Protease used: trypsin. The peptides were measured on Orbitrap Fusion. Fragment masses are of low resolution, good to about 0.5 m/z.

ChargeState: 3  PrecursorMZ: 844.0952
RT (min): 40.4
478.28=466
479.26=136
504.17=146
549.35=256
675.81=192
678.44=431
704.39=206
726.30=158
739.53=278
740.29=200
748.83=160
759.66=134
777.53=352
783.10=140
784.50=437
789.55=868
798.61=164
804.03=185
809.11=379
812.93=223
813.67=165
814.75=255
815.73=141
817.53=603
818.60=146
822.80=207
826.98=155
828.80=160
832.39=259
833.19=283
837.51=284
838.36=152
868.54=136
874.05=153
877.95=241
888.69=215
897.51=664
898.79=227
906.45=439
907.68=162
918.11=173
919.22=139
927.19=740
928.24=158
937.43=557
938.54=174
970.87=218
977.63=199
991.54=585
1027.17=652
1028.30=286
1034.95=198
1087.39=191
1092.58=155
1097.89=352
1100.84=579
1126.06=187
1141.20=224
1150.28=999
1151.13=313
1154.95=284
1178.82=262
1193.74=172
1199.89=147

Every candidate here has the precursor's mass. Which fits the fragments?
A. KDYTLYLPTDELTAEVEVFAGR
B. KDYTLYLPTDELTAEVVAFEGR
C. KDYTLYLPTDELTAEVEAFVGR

Chosen: C (KDYTLYLPTDELTAEVEAFVGR). How many b and y ions match? 14 for A, 12 for B and 17 for C.

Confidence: firm, 99%
Peak labels: 1150.28 b20++; 927.19 b16++; 897.51 b7; 1027.17 b18++; 817.53 y15++; 991.54 b17++; 1100.84 b19++; 478.28 y4; 906.45 y8; 784.50 b6; 678.44 y6; 777.53 y7 or b13++; 1178.82 b21++; 549.35 y5; 1141.20 b20-H2O++; 812.93 b14++; 977.63 y9; 918.11 b16-H2O++; 874.05 y16++; 479.26 y4 13C